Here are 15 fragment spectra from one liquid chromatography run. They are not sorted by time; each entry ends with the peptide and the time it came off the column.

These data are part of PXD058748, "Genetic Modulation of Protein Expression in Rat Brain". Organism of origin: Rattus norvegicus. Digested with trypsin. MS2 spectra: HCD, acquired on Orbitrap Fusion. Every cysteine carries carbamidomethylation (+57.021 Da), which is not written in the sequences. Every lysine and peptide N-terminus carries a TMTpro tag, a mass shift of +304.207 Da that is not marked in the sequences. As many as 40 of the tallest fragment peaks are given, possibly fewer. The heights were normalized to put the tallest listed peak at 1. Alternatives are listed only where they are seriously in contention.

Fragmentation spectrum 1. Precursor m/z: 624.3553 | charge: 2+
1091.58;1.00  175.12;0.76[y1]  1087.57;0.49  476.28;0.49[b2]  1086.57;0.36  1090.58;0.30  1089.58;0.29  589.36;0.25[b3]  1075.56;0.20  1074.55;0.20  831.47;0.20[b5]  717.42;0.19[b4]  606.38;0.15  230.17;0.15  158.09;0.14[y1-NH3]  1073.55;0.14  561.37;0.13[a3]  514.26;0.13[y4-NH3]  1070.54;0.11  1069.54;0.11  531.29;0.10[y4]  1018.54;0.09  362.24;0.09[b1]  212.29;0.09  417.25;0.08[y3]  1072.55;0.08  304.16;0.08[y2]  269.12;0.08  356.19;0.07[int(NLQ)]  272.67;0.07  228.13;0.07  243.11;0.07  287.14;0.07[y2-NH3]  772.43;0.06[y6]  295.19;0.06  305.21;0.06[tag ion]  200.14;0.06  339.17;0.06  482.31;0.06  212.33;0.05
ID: GNLQNLER
Match probability: 99%
Alternatives: none
Eluted at 18.7 min

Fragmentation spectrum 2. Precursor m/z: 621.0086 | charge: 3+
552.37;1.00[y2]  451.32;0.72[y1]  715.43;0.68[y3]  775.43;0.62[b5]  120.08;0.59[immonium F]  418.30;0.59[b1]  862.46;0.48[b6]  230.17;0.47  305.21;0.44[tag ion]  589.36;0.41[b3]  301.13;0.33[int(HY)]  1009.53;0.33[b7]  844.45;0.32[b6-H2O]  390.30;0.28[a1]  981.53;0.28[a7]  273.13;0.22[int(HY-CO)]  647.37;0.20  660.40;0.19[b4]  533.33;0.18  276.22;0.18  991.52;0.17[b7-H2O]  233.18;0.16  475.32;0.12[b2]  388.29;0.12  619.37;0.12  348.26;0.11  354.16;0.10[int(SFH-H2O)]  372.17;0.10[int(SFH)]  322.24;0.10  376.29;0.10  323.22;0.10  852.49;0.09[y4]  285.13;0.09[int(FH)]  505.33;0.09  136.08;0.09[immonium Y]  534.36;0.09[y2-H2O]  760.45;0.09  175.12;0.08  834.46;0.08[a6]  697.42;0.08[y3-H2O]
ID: LGNADSFHYTK
Match probability: 99%
Alternatives: none
Eluted at 36.3 min

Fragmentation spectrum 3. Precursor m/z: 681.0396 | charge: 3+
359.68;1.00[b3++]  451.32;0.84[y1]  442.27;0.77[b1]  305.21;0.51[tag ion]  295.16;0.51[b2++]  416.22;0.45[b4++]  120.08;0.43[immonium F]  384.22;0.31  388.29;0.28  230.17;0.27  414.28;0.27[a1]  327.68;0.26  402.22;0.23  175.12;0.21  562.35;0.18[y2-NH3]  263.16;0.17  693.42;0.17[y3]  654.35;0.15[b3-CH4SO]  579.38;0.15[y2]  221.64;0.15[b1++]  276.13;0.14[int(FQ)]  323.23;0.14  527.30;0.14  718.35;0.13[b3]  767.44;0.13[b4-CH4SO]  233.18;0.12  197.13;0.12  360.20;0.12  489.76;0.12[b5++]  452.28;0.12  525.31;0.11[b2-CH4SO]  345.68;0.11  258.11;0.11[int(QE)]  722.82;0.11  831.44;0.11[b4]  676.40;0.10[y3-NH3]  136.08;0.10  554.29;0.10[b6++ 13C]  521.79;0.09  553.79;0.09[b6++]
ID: HM(+15.99)ELFQELNQK
Match probability: 99%
Alternatives: none
Eluted at 52.7 min

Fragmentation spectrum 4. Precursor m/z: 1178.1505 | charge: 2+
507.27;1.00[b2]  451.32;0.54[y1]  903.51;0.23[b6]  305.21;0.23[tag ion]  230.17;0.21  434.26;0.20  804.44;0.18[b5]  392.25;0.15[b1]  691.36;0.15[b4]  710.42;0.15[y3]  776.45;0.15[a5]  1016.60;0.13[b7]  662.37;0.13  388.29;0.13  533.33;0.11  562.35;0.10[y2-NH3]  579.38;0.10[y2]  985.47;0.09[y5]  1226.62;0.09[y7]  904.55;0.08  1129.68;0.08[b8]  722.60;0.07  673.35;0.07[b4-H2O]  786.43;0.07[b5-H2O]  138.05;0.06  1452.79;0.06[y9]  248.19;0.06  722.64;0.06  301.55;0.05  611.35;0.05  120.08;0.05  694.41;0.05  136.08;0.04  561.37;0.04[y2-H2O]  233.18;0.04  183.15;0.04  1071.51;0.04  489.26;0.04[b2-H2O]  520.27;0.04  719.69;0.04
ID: SDPSIVLLLQCDMQK
Match probability: 99%
Alternatives: none
Eluted at 81.9 min

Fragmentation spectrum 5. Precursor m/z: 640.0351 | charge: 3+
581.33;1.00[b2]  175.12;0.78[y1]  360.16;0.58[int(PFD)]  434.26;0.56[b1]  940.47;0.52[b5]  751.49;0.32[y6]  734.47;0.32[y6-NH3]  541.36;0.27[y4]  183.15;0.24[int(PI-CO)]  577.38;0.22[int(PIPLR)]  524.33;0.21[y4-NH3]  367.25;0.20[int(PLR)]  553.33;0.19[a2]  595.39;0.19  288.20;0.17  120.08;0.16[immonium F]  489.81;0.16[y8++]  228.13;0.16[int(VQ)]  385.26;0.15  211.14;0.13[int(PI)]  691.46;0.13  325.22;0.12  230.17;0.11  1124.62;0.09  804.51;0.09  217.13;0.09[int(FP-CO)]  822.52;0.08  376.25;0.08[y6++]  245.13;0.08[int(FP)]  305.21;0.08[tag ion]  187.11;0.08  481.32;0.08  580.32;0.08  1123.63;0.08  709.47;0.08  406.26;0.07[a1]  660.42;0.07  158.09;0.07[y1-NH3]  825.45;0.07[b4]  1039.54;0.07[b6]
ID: EFPFDVQPIPLRR
Match probability: 99%
Alternatives: none
Eluted at 67.4 min

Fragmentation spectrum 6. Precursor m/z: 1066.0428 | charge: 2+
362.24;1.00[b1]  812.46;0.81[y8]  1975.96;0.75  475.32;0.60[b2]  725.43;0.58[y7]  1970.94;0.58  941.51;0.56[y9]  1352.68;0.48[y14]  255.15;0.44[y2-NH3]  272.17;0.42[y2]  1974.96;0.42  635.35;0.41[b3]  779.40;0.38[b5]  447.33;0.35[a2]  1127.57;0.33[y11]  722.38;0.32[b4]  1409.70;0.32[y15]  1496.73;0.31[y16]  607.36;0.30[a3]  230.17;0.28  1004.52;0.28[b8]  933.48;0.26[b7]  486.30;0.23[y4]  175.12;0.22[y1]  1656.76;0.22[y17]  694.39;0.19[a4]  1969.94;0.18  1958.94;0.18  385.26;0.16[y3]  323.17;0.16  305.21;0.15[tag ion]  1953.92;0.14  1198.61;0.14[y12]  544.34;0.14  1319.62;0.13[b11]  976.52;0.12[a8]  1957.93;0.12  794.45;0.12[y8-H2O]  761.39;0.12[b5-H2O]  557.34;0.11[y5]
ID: GLCSGPGAGEESPAATLPR
Match probability: 99%
Alternatives: none
Eluted at 38.2 min

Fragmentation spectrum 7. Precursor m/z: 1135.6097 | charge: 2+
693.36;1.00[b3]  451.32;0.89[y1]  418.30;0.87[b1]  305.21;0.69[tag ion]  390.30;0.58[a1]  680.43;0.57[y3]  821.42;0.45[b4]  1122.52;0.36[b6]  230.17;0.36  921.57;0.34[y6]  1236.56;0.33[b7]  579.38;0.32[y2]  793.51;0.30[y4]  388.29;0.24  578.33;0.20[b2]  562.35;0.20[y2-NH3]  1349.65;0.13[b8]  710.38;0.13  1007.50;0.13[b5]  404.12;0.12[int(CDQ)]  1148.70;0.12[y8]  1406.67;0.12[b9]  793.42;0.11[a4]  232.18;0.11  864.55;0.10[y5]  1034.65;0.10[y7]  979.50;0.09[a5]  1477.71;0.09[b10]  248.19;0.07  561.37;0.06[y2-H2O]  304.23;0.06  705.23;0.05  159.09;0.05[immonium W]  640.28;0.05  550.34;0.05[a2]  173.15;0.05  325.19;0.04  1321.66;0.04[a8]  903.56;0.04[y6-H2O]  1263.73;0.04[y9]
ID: ICDQWDNLGALTQK
Match probability: 99%
Alternatives: none
Eluted at 69.2 min

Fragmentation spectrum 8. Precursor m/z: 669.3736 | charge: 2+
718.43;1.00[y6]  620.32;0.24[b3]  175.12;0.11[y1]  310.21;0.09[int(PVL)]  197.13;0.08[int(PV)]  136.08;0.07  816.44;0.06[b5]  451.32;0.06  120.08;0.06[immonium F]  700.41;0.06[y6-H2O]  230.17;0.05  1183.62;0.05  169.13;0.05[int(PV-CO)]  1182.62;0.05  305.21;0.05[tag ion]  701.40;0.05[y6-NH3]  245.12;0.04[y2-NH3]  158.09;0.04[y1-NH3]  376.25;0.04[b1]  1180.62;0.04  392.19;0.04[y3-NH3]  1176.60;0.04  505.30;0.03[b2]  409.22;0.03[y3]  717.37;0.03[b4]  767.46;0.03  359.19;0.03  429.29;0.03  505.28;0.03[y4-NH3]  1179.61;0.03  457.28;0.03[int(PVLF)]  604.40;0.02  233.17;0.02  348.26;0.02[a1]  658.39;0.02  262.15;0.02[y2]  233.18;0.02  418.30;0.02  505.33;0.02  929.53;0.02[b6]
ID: AEDPVLFSR
Match probability: 99%
Alternatives: none
Eluted at 38.7 min

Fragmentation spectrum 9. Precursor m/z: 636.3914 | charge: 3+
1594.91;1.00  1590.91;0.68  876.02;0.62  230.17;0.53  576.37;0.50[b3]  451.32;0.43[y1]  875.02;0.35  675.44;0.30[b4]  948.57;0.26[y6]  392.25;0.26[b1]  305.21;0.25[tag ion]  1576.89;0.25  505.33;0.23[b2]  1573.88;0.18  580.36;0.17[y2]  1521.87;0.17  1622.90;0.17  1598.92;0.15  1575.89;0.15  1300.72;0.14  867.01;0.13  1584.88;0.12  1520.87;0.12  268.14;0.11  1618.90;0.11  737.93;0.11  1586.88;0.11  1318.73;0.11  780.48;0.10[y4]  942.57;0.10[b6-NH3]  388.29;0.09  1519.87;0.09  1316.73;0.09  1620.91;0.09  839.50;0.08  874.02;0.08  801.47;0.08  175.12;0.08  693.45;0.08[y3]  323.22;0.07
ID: SLAVQRPASLEK
Match probability: 99%
Alternatives: none
Eluted at 33.8 min

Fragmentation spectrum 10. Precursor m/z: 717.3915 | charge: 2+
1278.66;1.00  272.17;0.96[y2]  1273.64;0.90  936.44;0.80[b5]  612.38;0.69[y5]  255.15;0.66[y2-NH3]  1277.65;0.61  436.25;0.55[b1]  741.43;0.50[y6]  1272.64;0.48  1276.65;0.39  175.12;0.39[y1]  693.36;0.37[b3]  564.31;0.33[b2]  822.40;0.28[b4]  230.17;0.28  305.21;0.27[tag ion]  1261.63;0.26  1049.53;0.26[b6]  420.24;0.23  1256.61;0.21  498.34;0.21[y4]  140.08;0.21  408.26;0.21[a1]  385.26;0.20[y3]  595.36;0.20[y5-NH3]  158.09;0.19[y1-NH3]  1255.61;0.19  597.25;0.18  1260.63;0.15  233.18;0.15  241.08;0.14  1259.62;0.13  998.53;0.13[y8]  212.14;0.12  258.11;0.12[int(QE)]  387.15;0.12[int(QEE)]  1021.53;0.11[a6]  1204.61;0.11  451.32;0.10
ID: MQEENLIPR
Match probability: 99%
Alternatives: none
Eluted at 40.2 min

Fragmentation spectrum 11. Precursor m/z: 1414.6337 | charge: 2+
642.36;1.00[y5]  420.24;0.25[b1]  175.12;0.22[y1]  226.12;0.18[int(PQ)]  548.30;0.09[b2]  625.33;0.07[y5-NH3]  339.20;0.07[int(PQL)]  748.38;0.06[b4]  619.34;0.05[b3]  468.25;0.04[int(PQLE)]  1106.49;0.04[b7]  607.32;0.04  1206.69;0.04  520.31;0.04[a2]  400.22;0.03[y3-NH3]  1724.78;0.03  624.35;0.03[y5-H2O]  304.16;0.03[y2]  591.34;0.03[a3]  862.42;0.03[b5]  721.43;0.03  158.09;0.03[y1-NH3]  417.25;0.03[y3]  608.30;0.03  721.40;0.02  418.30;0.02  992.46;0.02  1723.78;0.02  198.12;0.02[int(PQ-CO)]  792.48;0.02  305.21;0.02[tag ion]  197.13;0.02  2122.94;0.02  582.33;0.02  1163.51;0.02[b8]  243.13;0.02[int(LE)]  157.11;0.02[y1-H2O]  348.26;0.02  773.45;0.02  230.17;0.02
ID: DQAENEDGAQENTFSMDPQLER
Match probability: 99%
Alternatives: none
Eluted at 41.5 min

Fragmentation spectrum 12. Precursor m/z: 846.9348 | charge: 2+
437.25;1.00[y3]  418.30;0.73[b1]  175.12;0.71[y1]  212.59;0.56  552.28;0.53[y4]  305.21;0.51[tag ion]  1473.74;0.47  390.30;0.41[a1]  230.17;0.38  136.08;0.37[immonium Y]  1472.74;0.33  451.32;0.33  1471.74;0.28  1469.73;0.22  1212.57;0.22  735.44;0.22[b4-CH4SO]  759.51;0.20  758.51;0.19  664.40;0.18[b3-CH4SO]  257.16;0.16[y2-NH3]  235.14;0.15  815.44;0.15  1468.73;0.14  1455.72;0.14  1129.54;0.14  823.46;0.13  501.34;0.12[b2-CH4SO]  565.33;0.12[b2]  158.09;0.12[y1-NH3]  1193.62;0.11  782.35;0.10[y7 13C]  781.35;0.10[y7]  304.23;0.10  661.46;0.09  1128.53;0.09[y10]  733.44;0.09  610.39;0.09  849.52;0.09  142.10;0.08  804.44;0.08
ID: LM(+15.99)YAIGGDDYVR
Match probability: 99%
Alternatives: none
Eluted at 59.8 min

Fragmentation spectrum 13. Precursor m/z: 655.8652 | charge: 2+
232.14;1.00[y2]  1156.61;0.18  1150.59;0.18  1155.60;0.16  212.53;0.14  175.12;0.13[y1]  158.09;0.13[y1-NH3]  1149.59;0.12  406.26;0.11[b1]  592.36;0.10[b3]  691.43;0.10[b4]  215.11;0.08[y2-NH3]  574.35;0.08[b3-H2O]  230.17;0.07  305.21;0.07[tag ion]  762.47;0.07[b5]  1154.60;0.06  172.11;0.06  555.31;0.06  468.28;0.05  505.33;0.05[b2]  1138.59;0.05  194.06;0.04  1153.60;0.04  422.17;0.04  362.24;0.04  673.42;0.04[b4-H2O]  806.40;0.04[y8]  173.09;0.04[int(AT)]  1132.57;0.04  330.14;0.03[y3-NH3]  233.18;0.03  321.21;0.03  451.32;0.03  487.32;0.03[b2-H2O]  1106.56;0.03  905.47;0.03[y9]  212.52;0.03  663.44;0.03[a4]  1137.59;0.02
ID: TVSVATTDGR
Match probability: 99%
Alternatives: none
Eluted at 14.4 min

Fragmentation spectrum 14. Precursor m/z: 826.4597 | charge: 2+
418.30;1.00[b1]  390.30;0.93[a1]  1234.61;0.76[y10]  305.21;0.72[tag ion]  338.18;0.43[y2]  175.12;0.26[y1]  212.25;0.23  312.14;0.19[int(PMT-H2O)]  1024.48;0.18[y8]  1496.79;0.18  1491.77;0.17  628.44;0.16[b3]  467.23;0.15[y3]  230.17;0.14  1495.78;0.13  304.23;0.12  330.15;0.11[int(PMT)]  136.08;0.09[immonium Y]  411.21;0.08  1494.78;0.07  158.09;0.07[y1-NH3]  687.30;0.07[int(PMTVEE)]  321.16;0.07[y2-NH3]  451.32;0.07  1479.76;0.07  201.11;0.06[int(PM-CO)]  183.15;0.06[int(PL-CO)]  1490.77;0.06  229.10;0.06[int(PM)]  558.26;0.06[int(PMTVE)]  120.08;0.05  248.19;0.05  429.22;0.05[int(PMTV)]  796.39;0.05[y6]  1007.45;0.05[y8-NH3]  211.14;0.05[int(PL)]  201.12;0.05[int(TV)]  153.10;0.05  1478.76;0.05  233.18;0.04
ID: IPLPMTVEEYR
Match probability: 99%
Alternatives: none
Eluted at 67.8 min

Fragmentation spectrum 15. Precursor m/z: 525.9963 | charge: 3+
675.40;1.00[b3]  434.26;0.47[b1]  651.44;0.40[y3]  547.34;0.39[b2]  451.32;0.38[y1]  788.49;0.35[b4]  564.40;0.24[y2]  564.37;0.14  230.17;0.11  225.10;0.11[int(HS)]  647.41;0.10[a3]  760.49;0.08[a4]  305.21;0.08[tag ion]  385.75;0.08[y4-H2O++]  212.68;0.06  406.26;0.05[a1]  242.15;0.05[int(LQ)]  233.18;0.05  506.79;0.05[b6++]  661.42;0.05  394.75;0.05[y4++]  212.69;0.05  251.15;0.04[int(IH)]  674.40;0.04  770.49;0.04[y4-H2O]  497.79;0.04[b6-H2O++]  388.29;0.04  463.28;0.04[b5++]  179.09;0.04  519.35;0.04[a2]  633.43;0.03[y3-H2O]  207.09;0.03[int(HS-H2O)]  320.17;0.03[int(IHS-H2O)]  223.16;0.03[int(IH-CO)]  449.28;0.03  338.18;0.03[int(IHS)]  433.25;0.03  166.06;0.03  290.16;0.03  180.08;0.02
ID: ELQIHSLK
Match probability: 99%
Alternatives: none
Eluted at 36.9 min